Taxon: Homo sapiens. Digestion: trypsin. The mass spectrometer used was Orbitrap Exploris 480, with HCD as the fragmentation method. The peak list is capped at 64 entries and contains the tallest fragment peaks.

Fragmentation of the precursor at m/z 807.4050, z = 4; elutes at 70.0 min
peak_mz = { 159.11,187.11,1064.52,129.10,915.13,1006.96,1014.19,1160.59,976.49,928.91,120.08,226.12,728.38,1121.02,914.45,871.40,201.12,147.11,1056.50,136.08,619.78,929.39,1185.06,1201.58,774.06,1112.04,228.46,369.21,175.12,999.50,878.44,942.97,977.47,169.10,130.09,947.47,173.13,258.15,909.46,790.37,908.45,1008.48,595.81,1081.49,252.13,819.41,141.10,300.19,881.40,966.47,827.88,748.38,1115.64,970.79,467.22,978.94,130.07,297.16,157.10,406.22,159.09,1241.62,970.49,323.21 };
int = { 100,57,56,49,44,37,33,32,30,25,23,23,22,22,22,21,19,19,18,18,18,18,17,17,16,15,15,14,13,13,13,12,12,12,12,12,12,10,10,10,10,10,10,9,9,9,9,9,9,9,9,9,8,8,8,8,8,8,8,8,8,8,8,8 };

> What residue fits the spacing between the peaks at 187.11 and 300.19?
With a residue mass of 113.08, leucine or isoleucine (L/I) matches the gap of 113.08.

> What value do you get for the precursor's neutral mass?
3225.591 Da. Working: subtract the proton mass 1.00728 from the m/z, then multiply by 4.

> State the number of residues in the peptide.
30 residues in total.

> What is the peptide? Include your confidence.
SVISVTSALKEVGVDSSLTDTRETSEEMQK
Probability correct: 0.99

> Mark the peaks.
y1-18	129.10
y1-17	130.09
y1	147.11
VG internal	157.10
a2	159.11
b2-18	169.10
IS-28 internal	173.13
b2	187.11
IS internal	201.12
y2-17	258.15
b3	300.19
b4-18	369.21
y3	406.22
y10(2+)	619.78
y21(3+)	790.37
y14(2+)	827.88
y15(2+)	871.40
y25(3+)	914.45
y16(2+)	928.91
y26(3+)	947.47
y27(3+)	976.49
y18(2+)	1006.96
y28(3+)	1014.19
y19(2+)	1056.50
b11	1115.64
y20(2+)	1121.02
y21(2+)	1185.06
y22(2+)	1241.62
Apparently also in the isolation window: AGPATSPPKTPPQLEALQELHPYMEGAQLR/4 at m/z 807.67, with y1 175.12, b3 226.12, b4 297.16, y9 1064.52, y10 1201.58